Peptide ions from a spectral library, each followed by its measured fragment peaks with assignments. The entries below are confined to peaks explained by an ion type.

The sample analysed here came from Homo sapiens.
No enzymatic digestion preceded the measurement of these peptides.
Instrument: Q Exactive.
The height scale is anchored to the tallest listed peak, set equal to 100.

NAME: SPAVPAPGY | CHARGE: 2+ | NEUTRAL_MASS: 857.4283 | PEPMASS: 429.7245
m/z, Relative intensity, Annotation
136.076, 39, Imm-Y
157.097, 7, a2
182.081, 36, y1
185.092, 13, b2
238.119, 9, b3-H2O
239.102, 9, y2
256.129, 75, b3
268.168, 16, internal PAV
323.171, 18, internal PAPG
327.202, 35, a4
336.154, 100, y3
337.187, 7, b4-H2O
339.204, 3, internal AVPA
355.197, 52, b4
407.193, 3, y4
436.255, 3, internal PAVPA
452.250, 7, b5
495.293, 8, a6
504.246, 5, y5
505.276, 7, b6-H2O
523.287, 49, b6
659.353, 3, b8-H2O
677.357, 4, b8
Confidence in the match: 99%

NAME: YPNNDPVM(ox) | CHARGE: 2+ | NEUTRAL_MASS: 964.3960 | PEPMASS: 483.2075
m/z, Relative intensity, Annotation
136.076, 11, Imm-Y
166.053, 100, y1
261.123, 7, b2
326.145, 10, internal PNN
426.199, 11, internal NDPV
441.173, 45, internal PNND
489.208, 7, b4
586.222, 12, b5-H2O
587.208, 13, b5-NH3
604.236, 85, b5
637.295, 7, internal PNNDPV
684.260, 14, b6-NH3
701.286, 14, b6
772.364, 21, a7
800.356, 25, b7
Confidence in the match: 98%